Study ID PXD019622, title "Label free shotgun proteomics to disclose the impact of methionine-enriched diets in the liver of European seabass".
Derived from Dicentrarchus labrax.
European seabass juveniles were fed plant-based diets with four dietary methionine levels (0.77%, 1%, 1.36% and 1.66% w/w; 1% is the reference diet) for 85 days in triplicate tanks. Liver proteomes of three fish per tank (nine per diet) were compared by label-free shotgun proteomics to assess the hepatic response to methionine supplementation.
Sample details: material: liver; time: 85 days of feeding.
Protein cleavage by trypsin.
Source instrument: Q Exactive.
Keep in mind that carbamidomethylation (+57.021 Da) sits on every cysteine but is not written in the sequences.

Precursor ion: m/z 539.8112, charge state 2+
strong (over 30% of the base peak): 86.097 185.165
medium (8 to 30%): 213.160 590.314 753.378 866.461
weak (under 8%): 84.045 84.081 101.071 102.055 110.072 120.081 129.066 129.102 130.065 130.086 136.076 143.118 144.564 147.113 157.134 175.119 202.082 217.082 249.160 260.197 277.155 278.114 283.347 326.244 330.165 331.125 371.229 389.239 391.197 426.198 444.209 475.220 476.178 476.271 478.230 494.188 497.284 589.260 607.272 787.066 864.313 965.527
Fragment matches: {"y1 +K": 147.113, "y2 +L": 260.197, "y3 +E": 389.239, "y4 +S": 476.271, "y5 +N": 590.314, "y6 +Y": 753.378, "y7 +I": 866.461, "y8 +V": 965.527, "b2 +IV": 213.160, "b3 +I": 326.244, "y1-H2O": 129.102, "y1-NH3": 130.086, "y3-H2O": 371.229, "a2": 185.165, "int. NS": 202.082, "int. SE": 217.082, "int. IY-CO": 249.160, "int. IY": 277.155, "int. YN": 278.114, "int. SEL": 330.165, "int. NSE": 331.125, "int. IYN": 391.197, "int. NSEL": 444.209, "int. IYNS": 478.230, "int. YNSE": 494.188, "imm E-H2O": 84.045, "imm K-NH3": 84.081, "imm L/I": 86.097, "imm E": 102.055, "imm Y": 136.076}
Best candidate: IVIYNSELK 0.99
Mods: none; Matched intensity: 90%; Backbone bonds with an ion: 8 of 8; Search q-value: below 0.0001; Protein: Arsenite methyltransferase (zgc:153372, A0A8C4E4D1); Residues: 236-244; Precursor neutral mass: 1077.608 Da; Order not shown by the fragments: none